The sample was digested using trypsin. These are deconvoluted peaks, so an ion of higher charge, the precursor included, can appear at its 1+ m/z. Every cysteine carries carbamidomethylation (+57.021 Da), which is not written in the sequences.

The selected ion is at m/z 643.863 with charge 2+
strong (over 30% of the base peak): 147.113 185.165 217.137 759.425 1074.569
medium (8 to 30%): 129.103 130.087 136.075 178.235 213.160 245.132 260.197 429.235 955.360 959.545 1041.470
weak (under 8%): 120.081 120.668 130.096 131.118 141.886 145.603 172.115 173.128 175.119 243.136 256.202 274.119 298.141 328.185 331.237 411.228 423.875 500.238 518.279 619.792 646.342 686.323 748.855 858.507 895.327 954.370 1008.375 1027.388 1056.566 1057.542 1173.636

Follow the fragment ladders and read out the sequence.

From precursor m/z 643.863 and charge 2+, the neutral mass comes to 1285.711 Da.

y ions in order from the C-terminus, measured from water plus a proton (19.018):
y1 147.113: +128.095 = K
y2 260.197: +113.084 = L/I
y4 518.279: +258.082 = a gap consistent with E + E
y5 646.342: +128.063 = Q
y6 759.425: +113.083 = L/I
y8 959.545: +200.120 = a gap, perhaps L/I + S, or T + V
y9 1074.569: +115.024 = a gap consistent with D
y10 1173.636: +99.067 = V
Delta (MH+ - last y): 113.08 = L/I

b series, N-terminal end first, starting from the mass of a proton (1.007):
b2 213.160: +212.153 = a gap, perhaps L/I + V
b3 328.185: +115.025 = a gap consistent with D
b4 429.235: +101.050 = T

Joining the ladders at b 429.235 and y 759.425: 99.07 = V

Partial sequence: LV[115.025]TVLQ[258.082]LK. Read L as L or I.

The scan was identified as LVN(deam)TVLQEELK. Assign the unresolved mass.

N(deam) accounts for the 115.025 gap (calc. 115.027).
EE accounts for the 258.082 gap (calc. 258.085).
Its calculated mass is 1285.713 Da, and the precursor gives 1285.711.

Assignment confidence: firm
Ion assignments: y9 = 1074.569; a2 = 185.165; y6 = 759.425; y1 = 147.113; y1-NH3 = 130.087; b2 = 213.160; y1-H2O = 129.103; y8 = 959.545; b4 = 429.235; y2 = 260.197; y10 = 1173.636; LQEE internal = 500.238; y5 = 646.342; y9-NH3 = 1057.542; b3 = 328.185; b4-H2O = 411.228; y9-H2O = 1056.566; y4 = 518.279; EL internal = 243.136